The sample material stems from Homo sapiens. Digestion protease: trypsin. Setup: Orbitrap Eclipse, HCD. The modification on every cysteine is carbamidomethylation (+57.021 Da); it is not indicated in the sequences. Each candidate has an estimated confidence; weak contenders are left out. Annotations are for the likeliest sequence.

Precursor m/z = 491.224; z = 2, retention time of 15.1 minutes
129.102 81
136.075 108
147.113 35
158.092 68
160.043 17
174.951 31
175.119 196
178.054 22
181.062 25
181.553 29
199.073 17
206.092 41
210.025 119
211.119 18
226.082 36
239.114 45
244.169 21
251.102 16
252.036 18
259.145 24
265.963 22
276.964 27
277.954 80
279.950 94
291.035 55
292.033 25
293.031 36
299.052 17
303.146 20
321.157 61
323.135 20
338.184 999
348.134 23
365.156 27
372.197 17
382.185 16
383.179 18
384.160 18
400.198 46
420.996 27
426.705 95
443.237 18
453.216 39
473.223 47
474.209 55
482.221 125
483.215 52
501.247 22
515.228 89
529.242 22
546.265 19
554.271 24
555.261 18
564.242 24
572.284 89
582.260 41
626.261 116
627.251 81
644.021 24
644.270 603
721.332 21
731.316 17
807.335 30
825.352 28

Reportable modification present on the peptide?
No, none.

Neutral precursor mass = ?
980.433 Da, obtained as 2 × (m/z − 1.00728).

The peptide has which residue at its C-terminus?
Residue: arginine (R).

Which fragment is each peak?
m/z 175.119: y1
m/z 338.184: y2
m/z 453.216: y3
m/z 582.260: y4
m/z 426.705: y6^2
m/z 400.198: b3
m/z 529.242: b4
m/z 644.270: b5
m/z 807.335: b6
m/z 158.092: y1-NH3
m/z 321.157: y2-NH3
m/z 564.242: y4-H2O
m/z 721.332: y5-NH3
m/z 226.082: b2-H2O
m/z 382.185: b3-H2O
m/z 626.261: b5-H2O
m/z 627.251: b5-NH3
m/z 372.197: a3
m/z 501.247: a4
m/z 482.221: parent-H2O^2
m/z 515.228: internal-NRED
m/z 136.075: immonium Y

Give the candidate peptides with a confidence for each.
ENREDYR (prob. 0.98)

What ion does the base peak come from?
The peak at m/z 338.184 is the ion y2, which here means the last 2 residues (YR), charge 1+.